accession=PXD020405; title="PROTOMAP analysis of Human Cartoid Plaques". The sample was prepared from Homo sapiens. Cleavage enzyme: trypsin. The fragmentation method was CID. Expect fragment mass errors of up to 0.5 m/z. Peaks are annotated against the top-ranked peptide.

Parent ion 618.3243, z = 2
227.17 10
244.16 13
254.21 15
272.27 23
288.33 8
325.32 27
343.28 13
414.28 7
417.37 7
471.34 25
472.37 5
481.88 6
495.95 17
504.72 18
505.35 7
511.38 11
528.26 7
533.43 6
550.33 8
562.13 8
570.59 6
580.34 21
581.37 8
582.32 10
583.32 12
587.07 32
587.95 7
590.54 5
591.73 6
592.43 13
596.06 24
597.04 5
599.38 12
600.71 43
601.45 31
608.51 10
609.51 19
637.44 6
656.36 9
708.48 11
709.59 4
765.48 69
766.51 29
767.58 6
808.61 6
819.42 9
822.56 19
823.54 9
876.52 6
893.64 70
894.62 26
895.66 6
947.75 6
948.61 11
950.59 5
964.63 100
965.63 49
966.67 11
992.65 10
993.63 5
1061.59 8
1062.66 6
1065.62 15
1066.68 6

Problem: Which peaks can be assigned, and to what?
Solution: 964.63 -> y8; 893.64 -> y7; 765.48 -> y6; 965.63 -> y8+i; 766.51 -> y6+i; 325.32 -> b3-H2O; 894.62 -> y7+i; 471.34 -> b4; 272.27 -> b2; 580.34 -> y4; 609.51 -> precursor-H2O²⁺; 1065.62 -> y9; 254.21 -> b2-H2O; 244.16 -> a2; 343.28 -> b3; 708.48 -> y5; 511.38 -> b5-NH3; 948.61 -> b8; 819.42 -> b7; 656.36 -> b6; 581.37 -> y4+i; 1061.59 -> b9; 288.33 -> y2; 528.26 -> b5; 417.37 -> y3; 1066.68 -> y9+i; 533.43 -> y9²⁺; 876.52 -> y7-NH3; 1062.66 -> b9+i; 472.37 -> b4+i; 709.59 -> y5+i

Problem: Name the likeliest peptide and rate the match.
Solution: [Carbamidomethyl]-ITAQGQYELR, very likely

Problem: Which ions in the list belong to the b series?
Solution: b2, b3, b4, b5, b6, b7, b8 and b9.

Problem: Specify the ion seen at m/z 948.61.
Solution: The ion b8 accounts for m/z 948.61: the first 8 residues (ITAQGQYE), charge 1+.

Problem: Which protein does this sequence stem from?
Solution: Tenascin (TNC, P24821), residues 2064 to 2073.